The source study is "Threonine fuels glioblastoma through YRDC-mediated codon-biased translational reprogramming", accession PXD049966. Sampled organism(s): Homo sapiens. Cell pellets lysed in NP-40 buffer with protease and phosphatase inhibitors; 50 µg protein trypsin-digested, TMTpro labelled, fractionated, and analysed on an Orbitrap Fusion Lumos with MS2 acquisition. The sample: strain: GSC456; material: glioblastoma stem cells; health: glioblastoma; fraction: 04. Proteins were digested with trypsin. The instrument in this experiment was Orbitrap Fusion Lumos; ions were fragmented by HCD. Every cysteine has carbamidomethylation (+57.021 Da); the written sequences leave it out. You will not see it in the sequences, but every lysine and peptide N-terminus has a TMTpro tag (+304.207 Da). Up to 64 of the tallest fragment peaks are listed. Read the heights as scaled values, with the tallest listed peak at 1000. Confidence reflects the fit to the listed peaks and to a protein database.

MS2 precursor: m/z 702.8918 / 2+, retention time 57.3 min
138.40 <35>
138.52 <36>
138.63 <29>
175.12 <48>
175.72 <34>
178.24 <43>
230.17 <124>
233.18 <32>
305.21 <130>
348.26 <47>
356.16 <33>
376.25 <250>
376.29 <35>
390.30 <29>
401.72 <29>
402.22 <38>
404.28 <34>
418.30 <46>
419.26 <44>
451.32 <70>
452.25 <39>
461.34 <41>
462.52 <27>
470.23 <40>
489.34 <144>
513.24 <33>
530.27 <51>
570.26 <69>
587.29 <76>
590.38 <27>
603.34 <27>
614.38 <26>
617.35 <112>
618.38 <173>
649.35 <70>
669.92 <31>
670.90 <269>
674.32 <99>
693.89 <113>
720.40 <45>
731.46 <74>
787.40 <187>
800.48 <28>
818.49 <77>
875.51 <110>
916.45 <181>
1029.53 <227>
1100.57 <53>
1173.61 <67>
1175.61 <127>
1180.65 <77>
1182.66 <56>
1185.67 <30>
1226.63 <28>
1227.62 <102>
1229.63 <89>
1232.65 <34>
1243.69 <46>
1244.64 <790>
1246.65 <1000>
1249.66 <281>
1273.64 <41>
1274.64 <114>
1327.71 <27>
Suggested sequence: AIELSGPGGGSR
Confidence in the match: 99%
Could also be: none
Mods: only the fixed ones | Error: -0.2 ppm | Bond coverage: 7 of 11 | Protein match: ER membrane protein complex subunit 4 (EMC4, Q5J8M3) | Residues: 18-29 | Species: Homo sapiens | Neutral mass: 1403.769 Da
Fragment ions: b1 = 376.25, y11 = 1029.53, y9 = 787.40, y10 = 916.45, b3 = 618.38, b2 = 489.34, whole tag = 305.21, p-H2O²⁺ = 693.89, b6 = 875.51, y8 = 674.32, b5 = 818.49, y7 = 587.29, b4 = 731.46, y7-NH3 = 570.26, y6 = 530.27, y1 = 175.12, a1 = 348.26, a2 = 461.34, y6-NH3 = 513.24, internal PGGGS = 356.16, b5-H2O = 800.48, a3 = 590.38